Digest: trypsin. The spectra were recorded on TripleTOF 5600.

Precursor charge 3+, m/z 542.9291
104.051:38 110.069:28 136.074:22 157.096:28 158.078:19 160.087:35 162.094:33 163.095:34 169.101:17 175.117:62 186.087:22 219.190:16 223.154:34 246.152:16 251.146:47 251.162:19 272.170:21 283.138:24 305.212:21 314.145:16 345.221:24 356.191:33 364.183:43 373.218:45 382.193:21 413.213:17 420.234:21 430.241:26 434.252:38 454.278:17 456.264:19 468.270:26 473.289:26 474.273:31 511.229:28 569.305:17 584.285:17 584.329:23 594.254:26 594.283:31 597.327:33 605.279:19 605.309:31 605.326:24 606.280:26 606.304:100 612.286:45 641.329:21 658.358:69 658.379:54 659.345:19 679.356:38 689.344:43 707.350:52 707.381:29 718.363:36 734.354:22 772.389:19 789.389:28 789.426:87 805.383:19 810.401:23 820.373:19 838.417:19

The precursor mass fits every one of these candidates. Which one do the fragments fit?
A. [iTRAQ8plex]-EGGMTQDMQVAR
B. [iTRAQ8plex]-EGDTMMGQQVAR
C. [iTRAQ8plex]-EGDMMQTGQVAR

Choice B, [iTRAQ8plex]-EGDTMMGQQVAR. b and y ions matched: 5 for A, 9 for B and 6 for C.

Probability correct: 99%
Peak labels:
mz,ion
104.051,imm M
175.117,y1
246.152,y2
305.212,tag ion
314.145,int. GQQ
345.221,y3
356.191,int. QQV
413.213,int. GQQV
434.252,b1
456.264,y4-NH3
473.289,y4
606.304,b3
641.329,y6-NH3
658.358,y6
689.344,b4-H2O
707.350,b4
772.389,y7-NH3
789.389,y7
820.373,b5-H2O